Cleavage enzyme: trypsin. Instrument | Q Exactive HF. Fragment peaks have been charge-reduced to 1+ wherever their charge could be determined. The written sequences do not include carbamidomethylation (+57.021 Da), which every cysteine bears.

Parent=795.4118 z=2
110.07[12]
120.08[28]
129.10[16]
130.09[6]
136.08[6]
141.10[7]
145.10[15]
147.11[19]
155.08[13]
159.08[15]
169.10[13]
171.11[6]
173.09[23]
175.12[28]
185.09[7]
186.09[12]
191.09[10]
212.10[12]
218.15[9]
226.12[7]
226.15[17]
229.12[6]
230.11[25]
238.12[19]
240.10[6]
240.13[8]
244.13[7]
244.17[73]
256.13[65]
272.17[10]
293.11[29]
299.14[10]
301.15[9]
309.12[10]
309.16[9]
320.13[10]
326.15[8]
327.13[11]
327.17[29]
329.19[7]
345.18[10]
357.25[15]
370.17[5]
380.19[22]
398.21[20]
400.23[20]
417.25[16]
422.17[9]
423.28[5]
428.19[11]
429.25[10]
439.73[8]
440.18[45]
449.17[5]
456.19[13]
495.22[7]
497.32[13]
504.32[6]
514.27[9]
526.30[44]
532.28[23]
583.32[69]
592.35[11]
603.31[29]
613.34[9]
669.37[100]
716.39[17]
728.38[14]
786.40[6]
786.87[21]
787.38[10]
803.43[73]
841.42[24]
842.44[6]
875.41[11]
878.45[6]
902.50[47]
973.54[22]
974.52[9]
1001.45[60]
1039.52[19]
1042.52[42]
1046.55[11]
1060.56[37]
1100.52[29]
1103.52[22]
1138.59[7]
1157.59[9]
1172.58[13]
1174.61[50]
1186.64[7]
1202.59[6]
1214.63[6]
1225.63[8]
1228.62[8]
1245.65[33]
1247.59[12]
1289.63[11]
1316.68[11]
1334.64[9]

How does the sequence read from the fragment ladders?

Precursor record: m/z 795.4118 | charge 2+ | neutral mass 1588.809 Da.

Starting from water plus a proton (19.018), the y series reads from the C-terminus:
y1 147.11: +128.09 = K
y2 218.15: +71.04 = A
y4 417.25: +199.10 = a gap, perhaps A + Q
y5 532.28: +115.03 = D
y6 603.31: +71.03 = A
y7 716.39: +113.08 = L/I
y8 803.43: +87.04 = S
y9 902.50: +99.07 = V
y10 973.54: +71.04 = A
y11 1060.56: +87.02 = S
y12 1174.61: +114.05 = N
y13 1245.65: +71.04 = A
y14 1316.68: +71.03 = A
From the final y ion to the whole peptide (MH+): 273.14 = a gap, left open

b series (read from the N-terminus; start 1.007, a proton):
b2 173.09: +172.08 = a gap, perhaps A + T
b4 345.18: +172.09 = a gap, perhaps A + T

Across the two ladders, b 173.09 to the complement of y 1316.68: 101.05 = T

Putting the steps together: [172.08 Da]TAANSAVSLAD[199.10 Da]AK. This is not a full sequence. L is written for L/I.

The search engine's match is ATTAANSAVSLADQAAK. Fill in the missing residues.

AT weighs 172.085, for the gap of 172.08.
QA weighs 199.096, for the gap of 199.10.
Whole peptide: calculated 1588.806 Da, measured 1588.809.

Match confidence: 0.99
Fragment assignments:
129.10,y1-H2O
130.09,y1-NH3
145.10,a2
147.11,y1
155.08,b2-H2O
173.09,b2
218.15,y2
226.12,internal-TAA-H2O
244.13,internal-TAA
256.13,b3-H2O
327.17,b4-H2O
345.18,b4
398.21,b5-H2O
417.25,y4
532.28,y5
603.31,y6
716.39,y7
786.40,parent-H2O^2
803.43,y8
902.50,y9
973.54,y10
1060.56,y11
1174.61,y12
1228.62,y13-NH3
1245.65,y13
1316.68,y14